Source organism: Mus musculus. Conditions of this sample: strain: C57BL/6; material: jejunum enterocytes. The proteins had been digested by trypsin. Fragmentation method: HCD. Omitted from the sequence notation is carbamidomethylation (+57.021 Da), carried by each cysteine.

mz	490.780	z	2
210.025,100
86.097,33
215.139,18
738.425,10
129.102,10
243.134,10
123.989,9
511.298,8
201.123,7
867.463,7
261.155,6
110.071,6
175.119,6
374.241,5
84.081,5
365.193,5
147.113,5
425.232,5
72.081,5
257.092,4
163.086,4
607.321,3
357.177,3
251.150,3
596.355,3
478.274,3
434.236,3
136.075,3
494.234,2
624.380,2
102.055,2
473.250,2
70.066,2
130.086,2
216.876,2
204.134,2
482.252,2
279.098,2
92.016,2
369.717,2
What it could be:
1. IENIHIGGK | 99%
Modified residues: none; Chemical formula: C43H73N13O13; Explained intensity: 51%; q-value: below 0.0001; Protein match: AP-3 complex subunit beta-1 (Ap3b1, Q9Z1T1); Taxon: Mus musculus; Precursor neutral mass: 979.545 Da; Residues whose order the peaks leave open: none
Ions assigned: 86.097 = L/I immonium; 215.139 = a2; 738.425 = y7; 129.102 = y1-H2O; 243.134 = b2; 511.298 = y5; 867.463 = y8; 261.155 = y3; 110.071 = H immonium; 374.241 = y4; 84.081 = K-NH3 immonium; 365.193 = int NIH; 147.113 = y1; 425.232 = y8-H2O(2+); 607.321 = b5; 357.177 = b3; 251.150 = int IH; 478.274 = int NIHI; 434.236 = y8(2+); 494.234 = int ENIH; 624.380 = y6; 102.055 = E immonium; 130.086 = y1-NH3; 204.134 = y2; 369.717 = y7(2+)